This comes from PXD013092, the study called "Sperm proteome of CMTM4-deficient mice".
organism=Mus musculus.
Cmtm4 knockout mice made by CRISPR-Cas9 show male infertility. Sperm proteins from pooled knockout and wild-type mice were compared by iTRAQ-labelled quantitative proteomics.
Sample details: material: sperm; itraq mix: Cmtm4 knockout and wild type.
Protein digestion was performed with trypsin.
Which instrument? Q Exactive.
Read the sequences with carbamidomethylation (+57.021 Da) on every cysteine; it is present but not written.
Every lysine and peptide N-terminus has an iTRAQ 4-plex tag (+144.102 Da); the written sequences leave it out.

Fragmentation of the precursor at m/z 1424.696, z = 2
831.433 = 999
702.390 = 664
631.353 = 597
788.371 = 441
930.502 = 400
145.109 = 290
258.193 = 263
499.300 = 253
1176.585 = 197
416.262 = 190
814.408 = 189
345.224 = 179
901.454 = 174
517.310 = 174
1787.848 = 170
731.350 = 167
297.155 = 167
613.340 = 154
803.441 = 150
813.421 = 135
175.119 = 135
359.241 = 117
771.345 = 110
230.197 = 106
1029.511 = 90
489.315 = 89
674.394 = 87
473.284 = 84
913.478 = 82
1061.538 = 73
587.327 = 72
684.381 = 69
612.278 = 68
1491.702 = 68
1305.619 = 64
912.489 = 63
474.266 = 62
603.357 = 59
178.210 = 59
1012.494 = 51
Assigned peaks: [(175.119, "y1 +R"), (345.224, "y3 +GI"), (474.266, "y4 +E"), (731.350, "y6 +PC"), (788.371, "y7 +G"), (901.454, "y8 +I"), (1029.511, "y9 +Q"), (1176.585, "y10 +F"), (1305.619, "y11 +E"), (1491.702, "y12 +W"), (1787.848, "y15 +PAQ"), (258.193, "b1 +I"), (359.241, "b2 +T"), (416.262, "b3 +G"), (517.310, "b4 +T"), (631.353, "b5 +N"), (702.390, "b6 +A"), (831.433, "b7 +E"), (930.502, "b8 +V"), (1061.538, "b9 +M"), (771.345, "y7-NH3"), (1012.494, "y9-NH3"), (499.300, "b4-H2O"), (613.340, "b5-H2O"), (684.381, "b6-H2O"), (813.421, "b7-H2O"), (814.408, "b7-NH3"), (912.489, "b8-H2O"), (913.478, "b8-NH3"), (230.197, "a1"), (489.315, "a4"), (603.357, "a5"), (674.394, "a6"), (803.441, "a7"), (297.155, "int PAQ"), (612.278, "int PAQWE"), (145.109, "cleaved tag")]
Call: ITGTNAEVMPAQWEFQIGPCEGIR
ID confidence: 99%
Modified residues: only the fixed ones
Elemental formula: C122[13C]3H194N33[15N]O38S2
Calculated mass: 2847.3806 Da
Share of listed intensity explained: 97%
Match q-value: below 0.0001